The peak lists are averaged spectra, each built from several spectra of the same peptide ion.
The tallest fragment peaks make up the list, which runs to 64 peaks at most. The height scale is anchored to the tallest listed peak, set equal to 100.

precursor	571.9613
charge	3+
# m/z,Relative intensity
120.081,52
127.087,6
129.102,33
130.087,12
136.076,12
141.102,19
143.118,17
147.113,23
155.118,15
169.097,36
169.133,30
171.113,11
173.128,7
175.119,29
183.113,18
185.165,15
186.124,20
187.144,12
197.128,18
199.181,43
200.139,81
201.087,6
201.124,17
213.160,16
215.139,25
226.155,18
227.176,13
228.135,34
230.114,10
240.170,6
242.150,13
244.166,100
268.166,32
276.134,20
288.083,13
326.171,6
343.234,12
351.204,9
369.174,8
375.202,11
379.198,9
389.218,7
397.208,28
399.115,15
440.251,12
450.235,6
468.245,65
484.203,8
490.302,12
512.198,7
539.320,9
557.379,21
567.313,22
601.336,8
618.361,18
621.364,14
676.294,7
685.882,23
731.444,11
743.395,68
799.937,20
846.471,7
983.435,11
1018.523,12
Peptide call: PAVEAVEN[+0.9840]GDIQFVPK
Confidence in the match: 0.99
Could also be: nothing close
Modifications: deamidation on N8
Molecular formula: C77H120N18O26
Share of listed intensity explained: 46%
Bonds covered: 13 of 15
From protein: Valine--tRNA ligase (valS, P07118)
Order not shown by the fragments: P1-A2, N8-G9
Ions assigned: 147.113 = y1 | 244.166 = y2 | 343.234 = y3 | 490.302 = y4 | 618.361 = y5 | 731.444 = y6 | 846.471 = y7 | 1018.523 = y9 | 169.097 = b2 | 268.166 = b3 | 397.208 = b4 | 468.245 = b5 | 567.313 = b6 | 983.435 = b10 | 129.102 = y1-18 | 130.087 = y1-17 | 226.155 = y2-18 | 601.336 = y5-17 | 379.198 = b4-18 | 450.235 = b5-18 | 141.102 = a2 | 240.170 = a3 | 440.251 = a5 | 539.320 = a6 | 288.083 = internal N[+0.9840]GD | 375.202 = internal QFV | 389.218 = internal IQF | 120.081 = immonium F

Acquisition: Taxonomy: Escherichia coli. Peptides were fragmented with HCD.